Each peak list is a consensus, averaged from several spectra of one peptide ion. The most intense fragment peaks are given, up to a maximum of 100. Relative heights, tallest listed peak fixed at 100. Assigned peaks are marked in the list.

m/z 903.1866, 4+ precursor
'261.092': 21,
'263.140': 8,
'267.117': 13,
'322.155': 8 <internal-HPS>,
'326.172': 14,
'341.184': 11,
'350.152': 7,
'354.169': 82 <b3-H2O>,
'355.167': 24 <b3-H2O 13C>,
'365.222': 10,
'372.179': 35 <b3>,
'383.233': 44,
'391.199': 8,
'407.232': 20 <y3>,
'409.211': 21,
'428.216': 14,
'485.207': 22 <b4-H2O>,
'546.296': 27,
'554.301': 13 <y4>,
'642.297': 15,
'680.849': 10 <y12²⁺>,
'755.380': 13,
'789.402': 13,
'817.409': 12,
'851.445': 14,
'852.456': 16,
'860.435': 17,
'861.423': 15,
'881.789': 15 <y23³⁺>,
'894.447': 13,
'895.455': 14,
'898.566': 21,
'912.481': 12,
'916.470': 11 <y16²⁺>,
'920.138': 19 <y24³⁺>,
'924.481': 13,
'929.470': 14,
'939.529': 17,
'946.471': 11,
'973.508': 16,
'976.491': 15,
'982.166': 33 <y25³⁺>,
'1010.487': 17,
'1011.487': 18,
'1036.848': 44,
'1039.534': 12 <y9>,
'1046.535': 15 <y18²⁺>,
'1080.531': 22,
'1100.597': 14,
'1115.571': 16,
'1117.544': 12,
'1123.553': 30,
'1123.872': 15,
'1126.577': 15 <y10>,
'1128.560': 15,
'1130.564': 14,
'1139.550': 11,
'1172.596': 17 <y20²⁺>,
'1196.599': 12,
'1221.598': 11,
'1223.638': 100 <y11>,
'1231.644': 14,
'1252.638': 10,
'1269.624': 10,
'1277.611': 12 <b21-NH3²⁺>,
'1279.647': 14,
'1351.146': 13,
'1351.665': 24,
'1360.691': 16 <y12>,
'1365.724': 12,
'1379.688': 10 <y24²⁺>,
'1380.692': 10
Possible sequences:
- ELEMYWDSLVDHFIEITQHPSGSDLIFYPK (90%)
Modifications: none
Chemical formula: C168H241N37O50S
Theoretical neutral mass: 3608.7174 Da
Share of listed intensity explained: 38%

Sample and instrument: This one is from Escherichia coli. The method of fragmentation was HCD.